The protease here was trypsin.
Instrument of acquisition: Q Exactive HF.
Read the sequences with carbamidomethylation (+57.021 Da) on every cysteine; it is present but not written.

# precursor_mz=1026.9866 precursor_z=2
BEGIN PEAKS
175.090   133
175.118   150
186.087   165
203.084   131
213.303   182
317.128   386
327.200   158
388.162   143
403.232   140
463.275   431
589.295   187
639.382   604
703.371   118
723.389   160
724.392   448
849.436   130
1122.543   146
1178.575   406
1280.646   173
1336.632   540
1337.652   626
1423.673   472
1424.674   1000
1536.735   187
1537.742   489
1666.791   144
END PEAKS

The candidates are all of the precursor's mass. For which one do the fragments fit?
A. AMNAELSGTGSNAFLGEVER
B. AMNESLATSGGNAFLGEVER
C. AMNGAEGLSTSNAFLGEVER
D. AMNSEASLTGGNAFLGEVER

(A)

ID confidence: secure
Marked peaks:
* 175.090 = a2
* 175.118 = y1
* 203.084 = b2
* 317.128 = b3
* 388.162 = b4
* 403.232 = y3
* 589.295 = y5
* 849.436 = y7
* 1178.575 = y11
* 1336.632 = y13
* 1423.673 = y14
* 1536.735 = y15